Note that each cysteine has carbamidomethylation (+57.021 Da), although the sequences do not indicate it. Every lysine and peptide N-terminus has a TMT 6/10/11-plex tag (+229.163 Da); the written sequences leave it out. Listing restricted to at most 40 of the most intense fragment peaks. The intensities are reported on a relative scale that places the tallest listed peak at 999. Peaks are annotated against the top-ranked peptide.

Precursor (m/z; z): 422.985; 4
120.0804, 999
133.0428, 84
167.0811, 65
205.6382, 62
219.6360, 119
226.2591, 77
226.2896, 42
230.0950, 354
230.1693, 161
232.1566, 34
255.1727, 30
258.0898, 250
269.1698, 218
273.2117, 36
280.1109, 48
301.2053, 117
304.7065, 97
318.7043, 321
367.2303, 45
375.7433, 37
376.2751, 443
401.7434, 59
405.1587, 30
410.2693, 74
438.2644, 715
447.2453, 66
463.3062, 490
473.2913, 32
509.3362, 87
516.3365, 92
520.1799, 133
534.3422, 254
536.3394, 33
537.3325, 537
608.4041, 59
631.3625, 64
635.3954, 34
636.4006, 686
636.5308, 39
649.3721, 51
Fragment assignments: 376.28 [y1] | 463.31 [y2] | 232.16 [y2 2+] | 534.34 [y3] | 649.37 [y4] | 301.21 [b1] | 438.26 [b2] | 219.64 [b2 2+] | 537.33 [b3] | 269.17 [b3 2+] | 636.40 [b4] | 318.70 [b4 2+] | 367.23 [b5 2+] | 447.25 [b6 2+] | 516.34 [y3-H2O] | 631.36 [y4-H2O] | 273.21 [a1] | 410.27 [a2] | 509.34 [a3] | 608.40 [a4] | 230.10 [internal-PC-CO] | 258.09 [internal-PC] | 405.16 [internal-PCF] | 120.08 [imm(F)] | 133.04 [imm(C(cam))] | 230.17 [tag ion]
Candidate: AHVVPCFDASK
ID confidence: confident
Formula: C70[13C]8H123N17[15N]2O20S; Theoretical neutral mass: 1687.9122 Da; Bonds covered: 10 of 10; From protein: Filamin-A (FLNA, P21333); Position in protein: 1152-1162; Taxon: Homo sapiens; Precursor neutral mass: 1687.911 Da; Order not fixed by the main ion series: none

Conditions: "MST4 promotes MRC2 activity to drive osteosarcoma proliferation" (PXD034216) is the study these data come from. Sample source (organism): Homo sapiens. Experimental condition: strain: SaOS-2; material: osteosarcoma cells; tmt mix: MST4 overexpression and empty vector control, three replicates each. enzyme=trypsin. Tandem mass spectra were obtained on Orbitrap Fusion by means of HCD fragmentation.